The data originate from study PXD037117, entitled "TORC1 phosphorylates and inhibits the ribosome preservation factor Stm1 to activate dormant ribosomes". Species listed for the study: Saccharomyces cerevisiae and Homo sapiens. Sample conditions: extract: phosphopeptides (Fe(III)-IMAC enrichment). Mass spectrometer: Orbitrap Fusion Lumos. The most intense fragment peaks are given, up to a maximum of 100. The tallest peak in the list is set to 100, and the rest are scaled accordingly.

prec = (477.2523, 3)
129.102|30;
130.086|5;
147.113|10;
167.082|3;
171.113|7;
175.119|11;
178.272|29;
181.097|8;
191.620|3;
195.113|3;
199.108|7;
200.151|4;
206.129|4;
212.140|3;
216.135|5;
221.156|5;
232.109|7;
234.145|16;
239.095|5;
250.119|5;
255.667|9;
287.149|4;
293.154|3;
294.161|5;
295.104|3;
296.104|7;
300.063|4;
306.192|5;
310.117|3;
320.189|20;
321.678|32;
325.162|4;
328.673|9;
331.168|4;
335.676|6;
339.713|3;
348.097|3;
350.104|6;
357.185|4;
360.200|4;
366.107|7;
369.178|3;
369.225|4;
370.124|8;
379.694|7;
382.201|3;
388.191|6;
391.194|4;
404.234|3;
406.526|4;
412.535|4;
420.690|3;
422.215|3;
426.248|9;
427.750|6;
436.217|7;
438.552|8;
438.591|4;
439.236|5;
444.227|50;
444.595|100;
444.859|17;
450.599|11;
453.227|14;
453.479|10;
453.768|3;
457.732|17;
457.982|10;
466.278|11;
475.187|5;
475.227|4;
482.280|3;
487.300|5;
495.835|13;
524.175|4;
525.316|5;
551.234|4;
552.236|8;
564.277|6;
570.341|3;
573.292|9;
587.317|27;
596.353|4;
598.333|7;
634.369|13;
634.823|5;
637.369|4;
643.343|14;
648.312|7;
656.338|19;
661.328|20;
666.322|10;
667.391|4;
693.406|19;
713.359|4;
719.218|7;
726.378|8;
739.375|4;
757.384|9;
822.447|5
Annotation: y1 +R = 175.119, y3 +PP = 369.225, y4 +G = 426.248, y5 +V = 525.316, y6 +A = 596.353, y7 +P = 693.406, y8 +E = 822.447, b3^2 +RRK = 221.156, b5^2 +S[Phospho]E = 369.178, b7^2 +PA = 453.227, b4-H3PO4^2 = 255.667, b5-H3PO4^2 = 320.189, b7-H3PO4^2 = 404.234, b8-H3PO4^2 = 453.768, b9-H3PO4^2 = 482.280, parent-H3PO4^3 = 444.595
Matches: {"RRKS[Phospho]EPAVGPPR": "very high"}
Explained intensity: 24%
Neutral mass: 1428.735 Da
Stretches of unproven order: R1-K3